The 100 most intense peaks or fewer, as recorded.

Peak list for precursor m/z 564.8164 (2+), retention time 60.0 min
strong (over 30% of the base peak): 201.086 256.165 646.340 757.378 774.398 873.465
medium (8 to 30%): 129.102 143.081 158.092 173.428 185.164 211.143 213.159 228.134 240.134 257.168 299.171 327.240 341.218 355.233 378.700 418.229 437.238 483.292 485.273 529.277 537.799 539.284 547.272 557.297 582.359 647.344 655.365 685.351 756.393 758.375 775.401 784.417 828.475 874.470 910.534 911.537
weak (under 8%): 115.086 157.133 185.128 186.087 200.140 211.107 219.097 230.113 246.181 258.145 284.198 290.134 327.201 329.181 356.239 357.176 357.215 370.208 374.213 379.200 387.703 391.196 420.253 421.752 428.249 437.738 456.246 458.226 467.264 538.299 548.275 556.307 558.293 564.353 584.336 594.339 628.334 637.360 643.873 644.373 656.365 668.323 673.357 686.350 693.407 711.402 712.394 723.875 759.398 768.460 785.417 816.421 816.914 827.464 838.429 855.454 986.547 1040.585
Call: AAIVQVEKAEA
Assignment confidence: firm, 99%
Calculated mass: 1127.6186 Da | Precursor mass error: -0.3 ppm | Share of listed intensity explained: 70% | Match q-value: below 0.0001 | Source protein: Preprotein translocase subunit YajC (yajC, A0ABV1D9G3) | Organism: Enterocloster hominis | Order taken from the database: E10-A11
Fragment ions: 219.10 -> y2, 290.13 -> y3, 418.23 -> y4, 547.27 -> y5, 646.34 -> y6, 774.40 -> y7, 387.70 -> y7++, 873.47 -> y8, 437.24 -> y8++, 986.55 -> y9, 143.08 -> b2, 256.17 -> b3, 355.23 -> b4, 483.29 -> b5, 582.36 -> b6, 711.40 -> b7, 420.25 -> b8++, 910.53 -> b9, 201.09 -> y2-H2O, 628.33 -> y6-H2O, 756.39 -> y7-H2O, 757.38 -> y7-NH3, 378.70 -> y7-H2O++, 855.45 -> y8-H2O, 115.09 -> a2, 327.24 -> a4, 556.31 -> precursor-NH3++, 157.13 -> internal-AI-CO, 185.13 -> internal-AI, 185.16 -> internal-IV-CO, 200.14 -> internal-KA, 213.16 -> internal-IV, 228.13 -> internal-VQ, 240.13 -> internal-EK-H2O, 258.15 -> internal-EK, 284.20 -> internal-AIV, 327.20 -> internal-VQV, 329.18 -> internal-EKA, 341.22 -> internal-IVQ, 357.18 -> internal-QVE, 357.22 -> internal-VEK, 428.25 -> internal-VEKA, 456.25 -> internal-VQVE, 458.23 -> internal-EKAE, 485.27 -> internal-QVEK, 257.17 -> b3 isotope, 356.24 -> b4 isotope, 379.20 -> y7-H2O++ isotope, 437.74 -> y8++ isotope, 548.28 -> y5 isotope, 647.34 -> y6 isotope, 758.38 -> y7-NH3 isotope, 775.40 -> y7 isotope, 874.47 -> y8 isotope, 911.54 -> b9 isotope

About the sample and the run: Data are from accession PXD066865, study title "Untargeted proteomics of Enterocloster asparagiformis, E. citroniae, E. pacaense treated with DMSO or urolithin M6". Sample conditions: material: cell lysate; treatment: vehicle (DMSO); time: 4 h. Digestion of the proteins employed trypsin. MS/MS acquired on Orbitrap Fusion.